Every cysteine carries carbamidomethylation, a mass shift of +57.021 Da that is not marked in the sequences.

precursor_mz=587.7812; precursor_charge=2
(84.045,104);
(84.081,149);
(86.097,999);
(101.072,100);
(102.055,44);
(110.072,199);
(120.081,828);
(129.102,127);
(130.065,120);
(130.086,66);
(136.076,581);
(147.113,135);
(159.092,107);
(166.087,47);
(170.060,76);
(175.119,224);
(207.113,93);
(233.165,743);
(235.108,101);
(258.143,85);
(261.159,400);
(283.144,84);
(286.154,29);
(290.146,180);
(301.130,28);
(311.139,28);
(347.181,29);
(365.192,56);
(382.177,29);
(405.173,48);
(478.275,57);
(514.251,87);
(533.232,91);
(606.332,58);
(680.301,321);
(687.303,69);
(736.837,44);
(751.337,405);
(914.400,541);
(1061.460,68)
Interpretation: LFYAFQDDR (near certain)
Mods: none | Chemical formula: C55H75N13O16 | Theoretical neutral mass: 1173.5455 Da | Precursor error: +2.0 ppm | Backbone bonds with an ion: 8 of 8
Peaks accounted for: imm(Q-NH3) 84.05 | imm(L/I) 86.10 | imm(Q) 101.07 | imm(F) 120.08 | imm(Y) 136.08 | y1 175.12 | int YA-CO 207.11 | a2 233.17 | int YA 235.11 | b2 261.16 | int FY-CO 283.14 | y2 290.15 | int FY 311.14 | int FYA 382.18 | y3 405.17 | y4 533.23 | y5 680.30 | y6 751.34 | y7 914.40 | y8 1061.46

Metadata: Sample from Homo sapiens. Recorded for this sample: material: peripheral blood mononuclear cell nuclear extract; treatment: none (nuclear proteome); extract: nuclear extract, FASP digest; method: label-free, SAX fractionation; fraction: SAX pH 5. Fragmentation | HCD.